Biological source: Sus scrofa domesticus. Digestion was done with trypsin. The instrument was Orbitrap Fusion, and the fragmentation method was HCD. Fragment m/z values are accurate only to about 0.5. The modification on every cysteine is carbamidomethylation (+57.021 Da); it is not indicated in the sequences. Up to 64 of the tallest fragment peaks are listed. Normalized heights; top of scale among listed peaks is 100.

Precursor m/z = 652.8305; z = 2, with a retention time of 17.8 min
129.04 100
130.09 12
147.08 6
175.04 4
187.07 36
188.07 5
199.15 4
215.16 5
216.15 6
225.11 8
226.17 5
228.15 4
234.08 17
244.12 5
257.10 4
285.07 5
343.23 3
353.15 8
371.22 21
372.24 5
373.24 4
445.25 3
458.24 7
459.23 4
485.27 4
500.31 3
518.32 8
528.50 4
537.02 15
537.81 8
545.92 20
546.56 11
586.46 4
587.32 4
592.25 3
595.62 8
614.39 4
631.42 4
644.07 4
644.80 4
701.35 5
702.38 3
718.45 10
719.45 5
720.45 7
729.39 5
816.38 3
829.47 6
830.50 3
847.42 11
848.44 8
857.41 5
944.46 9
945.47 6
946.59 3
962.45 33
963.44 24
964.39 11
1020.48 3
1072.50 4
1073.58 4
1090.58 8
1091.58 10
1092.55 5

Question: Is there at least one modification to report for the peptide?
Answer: Negative.

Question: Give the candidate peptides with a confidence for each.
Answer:
#1 DVKDESLFHSK 0.99

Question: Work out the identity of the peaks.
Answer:
- y_1, 147.08
- y_2, 234.08
- y_3, 371.22
- y_4, 518.32
- y_5, 631.42
- y_6, 718.45
- y_7, 847.42
- y_8, 962.45
- y_9, 1090.58
- y_9^2, 545.92
- y_10^2, 595.62
- b_2, 215.16
- b_3, 343.23
- b_4, 458.24
- b_5, 587.32
- y_1-H2O, 129.04
- y_2-H2O, 216.15
- y_3-H2O, 353.15
- y_4-H2O, 500.31
- y_5-NH3, 614.39
- y_6-NH3, 701.35
- y_7-H2O, 829.47
- y_8-H2O, 944.46
- y_9-H2O, 1072.50
- y_9-NH3, 1073.58
- y_9-H2O^2, 537.02
- a_2, 187.07
- y_3 M+1, 372.24
- y_6 M+1, 719.45
- y_8 M+1, 963.44

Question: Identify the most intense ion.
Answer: The peak at m/z 129.04 belongs to y_1-H2O, i.e. the last residue (K), charge 1+ after loss of water.

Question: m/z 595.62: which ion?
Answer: The annotation at m/z 595.62 is y_10^2, which stands for the last 10 residues (VKDESLFHSK), charge 2+.

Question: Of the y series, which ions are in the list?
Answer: y1, y2, y3, y4, y5, y6, y7, y8, y9 and y10.